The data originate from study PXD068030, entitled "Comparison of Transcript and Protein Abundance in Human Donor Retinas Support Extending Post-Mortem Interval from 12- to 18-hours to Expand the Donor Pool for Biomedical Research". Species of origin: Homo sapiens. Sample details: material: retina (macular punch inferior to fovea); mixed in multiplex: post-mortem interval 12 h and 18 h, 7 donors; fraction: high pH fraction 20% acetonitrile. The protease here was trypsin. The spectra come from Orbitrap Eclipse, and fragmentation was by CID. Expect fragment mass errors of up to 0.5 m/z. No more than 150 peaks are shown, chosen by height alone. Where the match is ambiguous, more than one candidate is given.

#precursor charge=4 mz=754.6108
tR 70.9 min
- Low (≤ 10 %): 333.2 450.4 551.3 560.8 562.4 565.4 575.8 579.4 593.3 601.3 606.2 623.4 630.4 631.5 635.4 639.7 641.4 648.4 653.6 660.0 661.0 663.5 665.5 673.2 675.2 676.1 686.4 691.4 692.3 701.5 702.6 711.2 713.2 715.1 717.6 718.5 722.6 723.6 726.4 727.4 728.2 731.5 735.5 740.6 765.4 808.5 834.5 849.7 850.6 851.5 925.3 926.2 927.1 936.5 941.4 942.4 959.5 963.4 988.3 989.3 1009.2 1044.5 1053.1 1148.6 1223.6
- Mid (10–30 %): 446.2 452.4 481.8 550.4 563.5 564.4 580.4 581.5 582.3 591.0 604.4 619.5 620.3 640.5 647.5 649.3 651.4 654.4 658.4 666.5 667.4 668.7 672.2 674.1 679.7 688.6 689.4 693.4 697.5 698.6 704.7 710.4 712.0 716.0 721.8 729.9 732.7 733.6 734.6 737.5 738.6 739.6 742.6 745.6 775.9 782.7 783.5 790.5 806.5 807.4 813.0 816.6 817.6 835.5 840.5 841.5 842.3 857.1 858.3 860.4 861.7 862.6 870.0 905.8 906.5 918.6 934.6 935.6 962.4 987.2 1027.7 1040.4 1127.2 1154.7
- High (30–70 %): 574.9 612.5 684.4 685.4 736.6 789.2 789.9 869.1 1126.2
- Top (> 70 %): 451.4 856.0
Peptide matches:
1. [+304.2071]-DAAEAEAWMGEQELHMM[+15.9949]GQEK[+304.2071], about even
2. [+304.2071]-DAAEAEAWMGEQELHM[+15.9949]MGQEK[+304.2071], about even
Positional isomers that this scan does not fully resolve.
Taxon: Homo sapiens; Observed mass: 3014.414 Da
Fragment assignments under the best match:
451.4,y1
580.4,y2
765.4,y4
840.5,y11 2+
869.1,y12 2+
934.6,y13 2+
1027.7,y14 2+
685.4,y14 3+
691.4,b4
962.4,b7
1148.6,b8
733.6,b11 2+
918.6,b14 2+
987.2,b15 2+
1126.2,b17 2+
562.4,b3 or y2-H2O
775.9,y10 2+ or y17 3+
452.4,y1 M+1
581.5,y2 M+1
963.4,b7 M+1